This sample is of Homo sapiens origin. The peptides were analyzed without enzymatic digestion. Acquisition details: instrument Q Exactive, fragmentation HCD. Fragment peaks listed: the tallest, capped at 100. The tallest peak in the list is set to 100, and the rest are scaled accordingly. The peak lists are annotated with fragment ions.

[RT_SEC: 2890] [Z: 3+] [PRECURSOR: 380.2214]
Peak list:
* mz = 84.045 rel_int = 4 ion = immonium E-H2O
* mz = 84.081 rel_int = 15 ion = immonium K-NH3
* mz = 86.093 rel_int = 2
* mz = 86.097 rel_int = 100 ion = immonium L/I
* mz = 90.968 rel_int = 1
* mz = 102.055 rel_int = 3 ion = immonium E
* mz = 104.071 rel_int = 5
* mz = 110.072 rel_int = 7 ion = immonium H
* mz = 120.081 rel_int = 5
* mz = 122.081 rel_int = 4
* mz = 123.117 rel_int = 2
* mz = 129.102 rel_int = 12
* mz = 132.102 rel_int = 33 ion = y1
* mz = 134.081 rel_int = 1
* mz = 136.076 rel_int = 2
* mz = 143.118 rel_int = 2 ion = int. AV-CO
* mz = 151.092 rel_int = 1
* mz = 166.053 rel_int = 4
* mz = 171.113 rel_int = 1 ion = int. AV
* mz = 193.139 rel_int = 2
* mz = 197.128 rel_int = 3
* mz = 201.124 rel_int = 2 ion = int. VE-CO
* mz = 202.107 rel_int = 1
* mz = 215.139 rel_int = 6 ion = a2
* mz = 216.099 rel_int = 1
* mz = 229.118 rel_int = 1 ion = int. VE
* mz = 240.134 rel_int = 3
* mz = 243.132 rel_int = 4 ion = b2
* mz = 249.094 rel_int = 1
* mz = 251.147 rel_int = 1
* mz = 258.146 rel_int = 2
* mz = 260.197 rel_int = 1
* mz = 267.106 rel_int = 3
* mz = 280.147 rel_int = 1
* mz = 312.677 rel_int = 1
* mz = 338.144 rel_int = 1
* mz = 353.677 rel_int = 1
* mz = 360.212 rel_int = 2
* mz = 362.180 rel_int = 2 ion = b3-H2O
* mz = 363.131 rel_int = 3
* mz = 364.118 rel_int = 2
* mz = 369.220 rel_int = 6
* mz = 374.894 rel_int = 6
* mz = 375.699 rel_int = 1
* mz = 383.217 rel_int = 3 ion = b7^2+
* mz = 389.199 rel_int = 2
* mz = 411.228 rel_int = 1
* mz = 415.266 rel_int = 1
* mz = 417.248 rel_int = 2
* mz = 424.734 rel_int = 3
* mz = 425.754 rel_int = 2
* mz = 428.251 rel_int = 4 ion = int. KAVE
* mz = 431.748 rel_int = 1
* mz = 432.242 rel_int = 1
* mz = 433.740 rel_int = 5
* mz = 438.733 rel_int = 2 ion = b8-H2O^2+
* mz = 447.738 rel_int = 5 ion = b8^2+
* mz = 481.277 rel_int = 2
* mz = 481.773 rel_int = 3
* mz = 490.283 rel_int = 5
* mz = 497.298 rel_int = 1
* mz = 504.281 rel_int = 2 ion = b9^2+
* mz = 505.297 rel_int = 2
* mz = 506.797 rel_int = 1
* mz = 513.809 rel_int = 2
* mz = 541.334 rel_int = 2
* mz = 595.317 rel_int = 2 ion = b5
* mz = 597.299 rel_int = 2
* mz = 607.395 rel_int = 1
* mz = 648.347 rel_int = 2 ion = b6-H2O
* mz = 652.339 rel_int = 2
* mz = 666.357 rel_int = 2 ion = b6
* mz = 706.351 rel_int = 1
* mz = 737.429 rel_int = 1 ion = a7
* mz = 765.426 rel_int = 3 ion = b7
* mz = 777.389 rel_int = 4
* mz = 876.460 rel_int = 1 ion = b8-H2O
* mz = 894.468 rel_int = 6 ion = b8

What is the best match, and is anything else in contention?
IEHSKAVEIL (almost certain, 98%)